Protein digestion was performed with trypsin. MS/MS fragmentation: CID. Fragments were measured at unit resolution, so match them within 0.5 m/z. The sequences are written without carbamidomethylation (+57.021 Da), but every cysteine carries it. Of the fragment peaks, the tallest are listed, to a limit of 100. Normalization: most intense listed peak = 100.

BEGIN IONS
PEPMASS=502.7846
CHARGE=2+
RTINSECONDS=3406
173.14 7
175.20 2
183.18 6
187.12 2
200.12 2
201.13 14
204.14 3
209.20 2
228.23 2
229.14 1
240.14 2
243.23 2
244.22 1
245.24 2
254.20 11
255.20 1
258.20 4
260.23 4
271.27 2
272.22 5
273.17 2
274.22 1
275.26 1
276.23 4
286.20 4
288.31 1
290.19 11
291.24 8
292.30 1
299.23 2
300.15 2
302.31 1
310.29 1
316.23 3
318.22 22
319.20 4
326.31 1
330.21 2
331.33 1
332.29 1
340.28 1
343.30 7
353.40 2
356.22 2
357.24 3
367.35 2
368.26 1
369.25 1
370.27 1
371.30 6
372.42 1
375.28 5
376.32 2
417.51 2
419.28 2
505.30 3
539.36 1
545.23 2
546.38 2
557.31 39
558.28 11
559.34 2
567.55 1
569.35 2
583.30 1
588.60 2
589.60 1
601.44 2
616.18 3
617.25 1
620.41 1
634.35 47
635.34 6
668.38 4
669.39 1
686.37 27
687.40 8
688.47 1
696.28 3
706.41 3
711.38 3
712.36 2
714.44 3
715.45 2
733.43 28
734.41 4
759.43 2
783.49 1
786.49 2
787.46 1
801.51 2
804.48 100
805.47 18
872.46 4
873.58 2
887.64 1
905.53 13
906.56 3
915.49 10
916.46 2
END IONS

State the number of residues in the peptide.
10 residues in total.

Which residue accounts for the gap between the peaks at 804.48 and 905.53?
Measured gap 101.05 versus residue mass 101.05: a match to threonine (T).

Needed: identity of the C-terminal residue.
It is lysine (K).

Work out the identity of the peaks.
{"y2 +GK": 204.14, "y3 +S": 291.24, "y5 +TL": 505.30, "y6 +E": 634.35, "y7 +V": 733.43, "y8 +A": 804.48, "y9 +T": 905.53, "b2 +VT": 201.13, "b3 +A": 272.22, "b4 +V": 371.30, "b7 +ETL": 714.44, "b2-H2O": 183.18, "b3-H2O": 254.20, "a2": 173.14, "a4": 343.30, "a7": 686.37, "b4 isotope": 372.42, "y6 isotope": 635.34, "y7 isotope": 734.41, "y8 isotope": 805.47, "y9 isotope": 906.56}

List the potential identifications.
VTAVETLSGK
Estimated probability: 0.99

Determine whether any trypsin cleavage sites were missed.
Missed cleavages: none.

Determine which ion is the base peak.
The ion y8 gives the peak at m/z 804.48; it corresponds to the last 8 residues (AVETLSGK), charge 1+.

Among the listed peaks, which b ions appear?
b2, b3, b4 and b7.